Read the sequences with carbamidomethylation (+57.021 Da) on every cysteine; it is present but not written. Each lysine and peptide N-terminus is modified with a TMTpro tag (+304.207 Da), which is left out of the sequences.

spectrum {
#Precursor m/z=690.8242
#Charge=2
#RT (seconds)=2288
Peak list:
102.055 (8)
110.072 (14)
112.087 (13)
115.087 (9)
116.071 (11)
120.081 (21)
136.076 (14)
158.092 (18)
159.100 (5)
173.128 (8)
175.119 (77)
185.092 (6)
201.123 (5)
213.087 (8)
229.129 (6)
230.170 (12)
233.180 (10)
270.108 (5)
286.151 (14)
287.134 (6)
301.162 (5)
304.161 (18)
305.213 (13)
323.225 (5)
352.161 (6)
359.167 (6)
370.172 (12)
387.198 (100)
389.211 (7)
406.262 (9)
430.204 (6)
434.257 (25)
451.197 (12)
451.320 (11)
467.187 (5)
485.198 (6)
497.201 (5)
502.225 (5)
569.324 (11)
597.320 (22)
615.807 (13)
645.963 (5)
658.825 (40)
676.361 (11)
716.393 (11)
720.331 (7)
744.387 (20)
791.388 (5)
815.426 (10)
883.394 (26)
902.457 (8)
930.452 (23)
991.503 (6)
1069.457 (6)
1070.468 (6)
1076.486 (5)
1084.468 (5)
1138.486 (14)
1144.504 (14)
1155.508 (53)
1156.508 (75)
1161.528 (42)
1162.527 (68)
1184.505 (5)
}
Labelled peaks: y1 +R = 175.119; y2 +E = 304.161; y3 +M[+15.9949] = 451.197; b1 +E = 434.257; b2 +Y = 597.320; b3 +F = 744.387; b4 +A = 815.426; b5 +D = 930.452; y1-NH3 = 158.092; y2-H2O = 286.151; y2-NH3 = 287.134; y3-CH4SO = 387.198; y4-CH4SO = 502.225; y6-CH4SO = 720.331; y7-CH4SO = 883.394; a1 = 406.262; a2 = 569.324; a3 = 716.393; a5 = 902.457; precursor-CH4SO++ = 658.825; int(YFAD) = 497.201; imm(E) = 102.055; imm(R-NH3) = 112.087; imm(F) = 120.081; imm(Y) = 136.076; whole tag = 305.213
Likeliest peptide: EYFADM[+15.9949]ER
Conf.: 99%
PTMs: oxidation on M6
Chemical formula: C54[13C]7H90N12[15N]2O20S
Explained intensity: 52%
Cleavages seen: 7 of 7
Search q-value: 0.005
Protein: DNA topoisomerase 2-beta (TOP2B, Q02880)
Residues: 647-654
Taxon: Homo sapiens
Measured neutral mass: 1379.634 Da

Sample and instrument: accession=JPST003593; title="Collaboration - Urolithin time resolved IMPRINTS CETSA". Sampled organism(s): Homo sapiens. Conditions of this sample: strain: HEK293; material: cells; fraction: 2. The peptides come from proteins digested with trypsin. Measured on Q Exactive (HCD).